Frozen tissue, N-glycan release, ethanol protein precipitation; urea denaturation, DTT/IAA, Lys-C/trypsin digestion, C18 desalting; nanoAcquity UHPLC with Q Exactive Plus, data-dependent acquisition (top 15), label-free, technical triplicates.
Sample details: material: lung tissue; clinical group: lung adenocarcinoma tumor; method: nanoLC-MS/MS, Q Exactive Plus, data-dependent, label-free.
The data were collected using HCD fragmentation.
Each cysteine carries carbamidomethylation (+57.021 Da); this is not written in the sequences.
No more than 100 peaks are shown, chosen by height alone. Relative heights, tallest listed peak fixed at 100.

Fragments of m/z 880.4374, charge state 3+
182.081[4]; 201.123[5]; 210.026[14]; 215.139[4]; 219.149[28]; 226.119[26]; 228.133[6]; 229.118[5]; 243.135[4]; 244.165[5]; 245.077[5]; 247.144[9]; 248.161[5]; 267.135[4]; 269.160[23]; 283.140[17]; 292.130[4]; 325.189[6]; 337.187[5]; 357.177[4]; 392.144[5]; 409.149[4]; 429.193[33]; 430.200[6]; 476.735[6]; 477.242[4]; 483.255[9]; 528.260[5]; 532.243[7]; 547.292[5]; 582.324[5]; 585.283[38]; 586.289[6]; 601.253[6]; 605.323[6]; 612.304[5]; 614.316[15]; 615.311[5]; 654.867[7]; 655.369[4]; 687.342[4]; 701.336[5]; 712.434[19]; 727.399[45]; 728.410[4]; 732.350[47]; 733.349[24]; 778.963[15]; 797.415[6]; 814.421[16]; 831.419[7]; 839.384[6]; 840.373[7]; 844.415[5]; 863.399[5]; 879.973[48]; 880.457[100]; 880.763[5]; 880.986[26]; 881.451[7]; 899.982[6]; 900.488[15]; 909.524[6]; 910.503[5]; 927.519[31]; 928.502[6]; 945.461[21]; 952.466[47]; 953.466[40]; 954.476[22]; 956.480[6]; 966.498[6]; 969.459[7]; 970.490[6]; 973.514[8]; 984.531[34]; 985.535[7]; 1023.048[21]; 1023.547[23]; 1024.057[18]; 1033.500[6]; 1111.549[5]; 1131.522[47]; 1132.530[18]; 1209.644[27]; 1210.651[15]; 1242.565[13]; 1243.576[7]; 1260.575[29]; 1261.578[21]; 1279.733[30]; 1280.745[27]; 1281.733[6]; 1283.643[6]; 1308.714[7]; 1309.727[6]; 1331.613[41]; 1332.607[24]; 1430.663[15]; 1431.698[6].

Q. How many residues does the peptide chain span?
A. Length: 24 residues.

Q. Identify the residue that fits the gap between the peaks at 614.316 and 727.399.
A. The step is 113.083; leucine or isoleucine (L/I) has residue mass 113.084 and matches it.

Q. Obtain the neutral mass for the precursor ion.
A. Result 2638.290 Da; calc: (m/z − 1.00728) × 3.

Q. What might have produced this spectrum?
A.
  KEEQVISLGPQVAEGENVFGVCHI | very strong, 99%

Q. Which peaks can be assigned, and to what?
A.
y2: 269.160
y3: 429.193
y4: 528.260
y5: 585.283
y6: 732.350
y7: 831.419
y8: 945.461
y10: 1131.522
y11: 1260.575
y12: 1331.613
y13: 1430.663
b5: 614.316
b6: 727.399
b7: 814.421
b8: 927.519
b9: 984.531
b11: 1209.644
b11²⁺: 605.323
b12: 1308.714
b12²⁺: 654.867
y11-H2O: 1242.565
b7-NH3: 797.415
b8-NH3: 910.503
internal IS: 201.123
internal VF-CO: 219.149
internal PQ: 226.119
internal QV: 228.133
internal VF: 247.144
internal GPQ: 283.140
internal PQV: 325.189
internal EQV: 357.177
y3 isotope: 430.200
y5 isotope: 586.289
b12²⁺ isotope: 655.369
y6 isotope: 733.349
b9 isotope: 985.535
y10 isotope: 1132.530
b11 isotope: 1210.651
y11-H2O isotope: 1243.576
y11 isotope: 1261.578
b12 isotope: 1309.727
y12 isotope: 1332.607

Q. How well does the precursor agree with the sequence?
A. m/z calculated: 880.4426. Resulting error: -6.0 ppm.

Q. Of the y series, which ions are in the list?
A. y2, y3, y4, y5, y6, y7, y8, y10, y11, y12 and y13.

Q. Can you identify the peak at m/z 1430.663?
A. The peak at m/z 1430.663 comes from y13, that is, the last 13 residues (VAEGENVFGVCHI), charge 1+.